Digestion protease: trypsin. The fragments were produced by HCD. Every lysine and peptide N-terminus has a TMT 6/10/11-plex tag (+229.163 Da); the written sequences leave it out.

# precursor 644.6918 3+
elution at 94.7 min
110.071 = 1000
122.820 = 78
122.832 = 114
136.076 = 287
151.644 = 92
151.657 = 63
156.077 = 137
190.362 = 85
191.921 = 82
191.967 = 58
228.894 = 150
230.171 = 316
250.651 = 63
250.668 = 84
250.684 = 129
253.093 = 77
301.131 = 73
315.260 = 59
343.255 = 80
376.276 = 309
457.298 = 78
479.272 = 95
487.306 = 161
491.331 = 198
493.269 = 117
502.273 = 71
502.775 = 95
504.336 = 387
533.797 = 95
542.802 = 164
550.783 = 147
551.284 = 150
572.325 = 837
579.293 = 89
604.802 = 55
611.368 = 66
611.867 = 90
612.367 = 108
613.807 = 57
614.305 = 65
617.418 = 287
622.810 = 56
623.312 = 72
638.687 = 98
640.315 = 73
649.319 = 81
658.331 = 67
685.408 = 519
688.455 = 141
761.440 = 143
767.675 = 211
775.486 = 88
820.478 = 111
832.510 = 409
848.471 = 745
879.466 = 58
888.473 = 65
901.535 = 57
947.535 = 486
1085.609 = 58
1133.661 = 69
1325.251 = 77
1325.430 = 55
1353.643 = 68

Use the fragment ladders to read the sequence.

The precursor sits at m/z 644.6918 with charge 3+, so the neutral mass is 1931.054 Da.

y ladder as read from the C-terminus, with water plus a proton (19.018) as the base:
y1 376.276: +357.258 = K(+229.16)
y2 504.336: +128.060 = Q
y3 617.418: +113.082 = L/I
y4 688.455: +71.037 = A
y5 775.486: +87.031 = S
y6 832.510: +57.024 = G
y7 947.535: +115.025 = maybe D
Going from the last y ion to the whole peptide (MH+): 984.53 = a gap that this step does not resolve

b series from the N-terminal end, starting value H+ (1.007):
b1 343.255: +342.248 = L/I with the terminal +229.16
b2 457.298: +114.043 = N
b3 572.325: +115.027 = D
b4 685.408: +113.083 = L/I
b5 848.471: +163.063 = Y

From b 848.471, y 947.535 and the neutral mass: 137.06 = H

Combined: LNDLYH[115.025]GSALQK. These steps give only the mass of each gap. Mass does not tell L from I, so L stands for either.

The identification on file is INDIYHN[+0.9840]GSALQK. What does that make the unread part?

- N[+0.9840]: calculated 115.027, observed 115.025
Total: 1931.052 Da calculated, 1931.054 Da from the precursor.

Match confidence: secure, 99%
Annotated peaks: 110.071 -> Imm-H, 136.076 -> Imm-Y, 230.171 -> cleaved tag, 253.093 -> int. HN[+0.9840], 301.131 -> int. YH, 315.260 -> a1, 343.255 -> b1, 376.276 -> y1, 457.298 -> b2, 487.306 -> y2-NH3, 493.269 -> b6²⁺, 504.336 -> y2, 533.797 -> y8-H2O²⁺, 542.802 -> y8²⁺, 550.783 -> b7²⁺, 551.284 -> b7²⁺ iso1, 572.325 -> b3, 579.293 -> b8²⁺, 613.807 -> b9-H2O²⁺, 614.305 -> b9-H2O²⁺ iso1, 617.418 -> y3, 622.810 -> b9²⁺, 623.312 -> b9²⁺ iso1, 638.687 -> precursor-H2O³⁺, 649.319 -> b10-H2O²⁺, 658.331 -> b10²⁺, 685.408 -> b4, 688.455 -> y4, 775.486 -> y5, 820.478 -> a5, 832.510 -> y6, 848.471 -> b5, 947.535 -> y7